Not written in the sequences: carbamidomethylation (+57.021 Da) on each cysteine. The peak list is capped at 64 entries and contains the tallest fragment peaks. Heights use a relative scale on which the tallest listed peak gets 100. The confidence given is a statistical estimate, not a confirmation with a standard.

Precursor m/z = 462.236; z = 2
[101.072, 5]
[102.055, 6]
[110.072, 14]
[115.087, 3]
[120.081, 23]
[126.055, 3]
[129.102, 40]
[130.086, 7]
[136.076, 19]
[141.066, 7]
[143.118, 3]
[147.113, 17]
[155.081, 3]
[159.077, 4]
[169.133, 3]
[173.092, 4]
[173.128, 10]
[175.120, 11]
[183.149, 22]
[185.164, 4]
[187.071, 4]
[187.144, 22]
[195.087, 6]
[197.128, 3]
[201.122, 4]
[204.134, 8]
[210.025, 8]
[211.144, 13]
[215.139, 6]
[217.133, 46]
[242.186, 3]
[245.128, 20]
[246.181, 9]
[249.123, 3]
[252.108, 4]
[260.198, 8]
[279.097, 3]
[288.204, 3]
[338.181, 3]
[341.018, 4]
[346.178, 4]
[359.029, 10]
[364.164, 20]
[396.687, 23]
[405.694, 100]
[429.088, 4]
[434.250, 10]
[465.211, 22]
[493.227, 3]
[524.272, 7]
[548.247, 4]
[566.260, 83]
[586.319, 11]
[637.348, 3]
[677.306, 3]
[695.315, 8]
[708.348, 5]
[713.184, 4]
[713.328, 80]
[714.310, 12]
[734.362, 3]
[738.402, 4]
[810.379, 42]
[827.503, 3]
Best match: IPFTTCGK
Probability: 0.99
PTMs: only the fixed ones; Chemical formula: C41H66N10O12S; Calculated mass: 922.4582 Da; Taxon: Mus musculus; Neutral mass: 922.457 Da; Order not fixed by the main ion series: none
Annotated peaks:
[101.072, 5] (n/a)
[102.055, 6] (n/a)
[110.072, 14] (n/a)
[115.087, 3] (n/a)
[120.081, 23] (immonium F)
[126.055, 3] (n/a)
[129.102, 40] (y1-H2O)
[130.086, 7] (y1-NH3)
[136.076, 19] (n/a)
[141.066, 7] (n/a)
[143.118, 3] (n/a)
[147.113, 17] (y1)
[155.081, 3] (n/a)
[159.077, 4] (n/a)
[169.133, 3] (n/a)
[173.092, 4] (n/a)
[173.128, 10] (n/a)
[175.120, 11] (n/a)
[183.149, 22] (a2)
[185.164, 4] (n/a)
[187.071, 4] (n/a)
[187.144, 22] (n/a)
[195.087, 6] (n/a)
[197.128, 3] (n/a)
[201.122, 4] (n/a)
[204.134, 8] (y2)
[210.025, 8] (n/a)
[211.144, 13] (b2)
[215.139, 6] (n/a)
[217.133, 46] (internal PF-CO)
[242.186, 3] (n/a)
[245.128, 20] (internal PF)
[246.181, 9] (n/a)
[249.123, 3] (internal FT)
[252.108, 4] (n/a)
[260.198, 8] (n/a)
[279.097, 3] (n/a)
[288.204, 3] (n/a)
[338.181, 3] (n/a)
[341.018, 4] (n/a)
[346.178, 4] (internal PFT)
[359.029, 10] (n/a)
[364.164, 20] (y3)
[396.687, 23] (y7-H2O++)
[405.694, 100] (y7++)
[429.088, 4] (n/a)
[434.250, 10] (n/a)
[465.211, 22] (y4)
[493.227, 3] (n/a)
[524.272, 7] (n/a)
[548.247, 4] (y5-H2O)
[566.260, 83] (y5)
[586.319, 11] (n/a)
[637.348, 3] (n/a)
[677.306, 3] (n/a)
[695.315, 8] (y6-H2O)
[708.348, 5] (n/a)
[713.184, 4] (n/a)
[713.328, 80] (y6)
[714.310, 12] (n/a)
[734.362, 3] (n/a)
[738.402, 4] (n/a)
[810.379, 42] (y7)
[827.503, 3] (n/a)

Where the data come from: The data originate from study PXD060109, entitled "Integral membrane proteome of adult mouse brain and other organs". Source organism: Mus musculus. Conditions of this sample: genotype: wild type; material: intestine; extract: integral membrane fraction (carbonate-extracted); time: adult. Enzyme used for proteolysis: trypsin.